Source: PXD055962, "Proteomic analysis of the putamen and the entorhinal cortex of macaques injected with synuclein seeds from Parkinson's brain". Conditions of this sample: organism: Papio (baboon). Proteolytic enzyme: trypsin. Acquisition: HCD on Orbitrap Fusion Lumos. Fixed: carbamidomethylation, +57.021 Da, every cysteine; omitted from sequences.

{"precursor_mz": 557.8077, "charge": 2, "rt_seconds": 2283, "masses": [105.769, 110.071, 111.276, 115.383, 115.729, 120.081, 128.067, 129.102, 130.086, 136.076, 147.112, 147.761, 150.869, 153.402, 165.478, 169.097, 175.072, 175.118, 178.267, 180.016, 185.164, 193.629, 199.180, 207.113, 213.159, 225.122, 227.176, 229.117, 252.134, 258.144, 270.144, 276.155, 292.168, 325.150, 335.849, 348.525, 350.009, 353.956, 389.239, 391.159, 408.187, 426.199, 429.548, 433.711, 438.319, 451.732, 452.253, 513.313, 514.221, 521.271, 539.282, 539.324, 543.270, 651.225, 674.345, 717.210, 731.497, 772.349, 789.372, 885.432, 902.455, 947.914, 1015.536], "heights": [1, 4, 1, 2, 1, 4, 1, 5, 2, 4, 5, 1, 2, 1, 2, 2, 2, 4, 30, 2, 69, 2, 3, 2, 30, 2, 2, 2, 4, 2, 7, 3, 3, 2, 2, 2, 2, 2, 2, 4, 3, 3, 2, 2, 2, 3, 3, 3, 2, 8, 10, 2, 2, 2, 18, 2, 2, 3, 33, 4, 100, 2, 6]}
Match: VILDGNNLEK (confidence 0.99)
Modifications: none
Precursor error: -1.9 ppm
Intensity explained: 66%
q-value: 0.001
Protein: Prostaglandin reductase 2 (PTGR2, A0A096NS13)
Position in protein: 107-116
Marked peaks:
- y8, 902.455
- a2, 185.164
- y7, 789.372
- b2, 213.159
- y6, 674.345
- y9, 1015.536
- y1, 147.112
- y1-H2O, 129.102
- y8-NH3, 885.432
- y7-NH3, 772.349
- y8++, 451.732
- y2, 276.155
- int(IL-CO), 199.180
- int(LD), 229.117
- y2-H2O, 258.144
- y3, 389.239
- y1-NH3, 130.086
- int(IL), 227.176